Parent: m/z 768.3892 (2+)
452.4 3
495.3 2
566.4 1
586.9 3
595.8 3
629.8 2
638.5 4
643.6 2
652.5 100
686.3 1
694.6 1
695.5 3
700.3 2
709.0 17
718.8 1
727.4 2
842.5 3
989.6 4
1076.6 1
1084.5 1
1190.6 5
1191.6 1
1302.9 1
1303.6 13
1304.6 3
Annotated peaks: {"b1": 452.4, "b2": 566.4, "b3": 695.5, "b4": 842.5, "b5": 989.6, "b6": 1076.6, "b7": 1190.6, "b7 M+1": 1191.6, "b8": 1303.6, "b8 M+1": 1304.6}
Sequences that fit: {"(itraq8)-FNEFM(ox)SNILT": "probable, 90%"}
Mods: an iTRAQ 8-plex tag on the N-terminus and oxidation on M5
Elemental formula: C62[13C]7H106N15[15N]O21S
Observed mass: 1534.764 Da

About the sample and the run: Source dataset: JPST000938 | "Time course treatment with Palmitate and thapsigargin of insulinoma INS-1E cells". The analysed material came from Rattus rattus. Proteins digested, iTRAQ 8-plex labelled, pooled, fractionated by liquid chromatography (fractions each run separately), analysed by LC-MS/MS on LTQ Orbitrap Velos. Sample conditions: material: INS-1E insulinoma cells; strain: INS-1E. Proteolysis: trypsin. Run on LTQ Orbitrap Velos, fragmented with CID. MS2 resolution: low (0.5 m/z tolerance).